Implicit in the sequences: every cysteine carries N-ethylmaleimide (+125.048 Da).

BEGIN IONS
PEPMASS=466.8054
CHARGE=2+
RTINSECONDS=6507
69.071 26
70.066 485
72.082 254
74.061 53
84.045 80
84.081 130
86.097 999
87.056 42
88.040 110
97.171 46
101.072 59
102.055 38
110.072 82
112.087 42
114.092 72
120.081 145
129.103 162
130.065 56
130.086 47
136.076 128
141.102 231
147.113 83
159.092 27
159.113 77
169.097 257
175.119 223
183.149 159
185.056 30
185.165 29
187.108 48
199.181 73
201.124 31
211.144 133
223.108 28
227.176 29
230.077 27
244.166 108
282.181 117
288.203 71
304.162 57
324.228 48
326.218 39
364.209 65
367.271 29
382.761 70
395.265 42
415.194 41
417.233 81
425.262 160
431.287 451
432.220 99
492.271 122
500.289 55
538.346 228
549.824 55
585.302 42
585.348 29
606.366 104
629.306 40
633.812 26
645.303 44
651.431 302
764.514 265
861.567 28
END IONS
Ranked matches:
* APLLLHIR (99%)
Modifications: none; Molecular formula: C44H77N13O9; Precursor error: -0.5 ppm; Bond coverage: 7 of 7; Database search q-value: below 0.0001; Source protein: Smrter, isoform G (Smr, M9PGZ8); Protein positions: 864-871; Residues the ladder does not order: none
Interpreted peaks:
70.066 P immonium
86.097 L/I immonium
110.072 H immonium
112.087 R-NH3 immonium
141.102 a2
169.097 b2
175.119 y1
183.149 internal PL-CO
199.181 internal LL-CO
211.144 internal PL
227.176 internal LL
282.181 b3
288.203 y2
324.228 internal PLL
326.218 y5++
367.271 a4
382.761 y6++
395.265 b4
425.262 y3
431.287 y7++
538.346 y4
651.431 y5
764.514 y6
861.567 y7

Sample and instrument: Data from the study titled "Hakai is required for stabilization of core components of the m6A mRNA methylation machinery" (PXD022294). The specimen is from Drosophila melanogaster. Conditions of this sample: strain: S2R+; material: cells; genotype: control knockdown (lacZ dsRNA). Protein digestion was performed with trypsin. Acquisition: HCD on Q Exactive Plus.